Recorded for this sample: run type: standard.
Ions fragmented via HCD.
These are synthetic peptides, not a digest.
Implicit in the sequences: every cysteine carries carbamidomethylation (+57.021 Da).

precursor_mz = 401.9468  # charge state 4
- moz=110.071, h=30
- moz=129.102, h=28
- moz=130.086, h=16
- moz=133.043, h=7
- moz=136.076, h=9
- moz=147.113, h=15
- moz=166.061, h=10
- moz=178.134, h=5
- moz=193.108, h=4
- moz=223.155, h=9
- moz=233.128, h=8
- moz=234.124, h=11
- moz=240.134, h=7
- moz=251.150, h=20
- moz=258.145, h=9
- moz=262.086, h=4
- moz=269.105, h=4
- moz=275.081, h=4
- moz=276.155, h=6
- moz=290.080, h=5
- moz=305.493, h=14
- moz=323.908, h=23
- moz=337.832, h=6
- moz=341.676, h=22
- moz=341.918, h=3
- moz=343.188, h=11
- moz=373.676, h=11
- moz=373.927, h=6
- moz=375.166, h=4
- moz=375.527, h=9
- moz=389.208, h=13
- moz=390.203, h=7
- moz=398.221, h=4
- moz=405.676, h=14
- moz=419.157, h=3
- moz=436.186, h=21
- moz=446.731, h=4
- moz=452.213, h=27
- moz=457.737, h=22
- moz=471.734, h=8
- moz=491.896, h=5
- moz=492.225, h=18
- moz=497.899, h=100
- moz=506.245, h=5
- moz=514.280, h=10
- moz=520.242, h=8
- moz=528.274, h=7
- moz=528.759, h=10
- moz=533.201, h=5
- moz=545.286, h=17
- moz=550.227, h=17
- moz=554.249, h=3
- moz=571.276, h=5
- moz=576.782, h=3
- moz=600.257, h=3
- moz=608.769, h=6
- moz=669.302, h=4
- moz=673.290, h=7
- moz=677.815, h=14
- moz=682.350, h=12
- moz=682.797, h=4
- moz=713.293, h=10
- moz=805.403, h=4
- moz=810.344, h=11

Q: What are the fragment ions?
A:
147.113 → y1 +K
276.155 → y2 +E
436.186 → y3 +C
550.227 → y4 +N
713.293 → y5 +Y
810.344 → y6 +P
405.676 → y6++
677.815 → y10++
452.213 → y10+++
497.899 → y11+++ +H
373.676 → y11++++
251.150 → b2 +LH
398.221 → b6++
528.274 → b8++ +PY
129.102 → y1-H2O
130.086 → y1-NH3
258.145 → y2-H2O
419.157 → y3-NH3
533.201 → y4-NH3
669.302 → y10-NH3++
576.782 → b9-NH3++
223.155 → a2
262.086 → internal CE-CO
269.105 → internal HM
275.081 → internal NC
290.080 → internal CE
375.166 → internal PYN
545.286 → internal MREK
554.249 → internal HMRE
110.071 → imm H
133.043 → imm C(cam)
136.076 → imm Y
373.927 → y11++++ iso1

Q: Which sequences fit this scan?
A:
1. LHMREKPYNCEK (confidence 99%)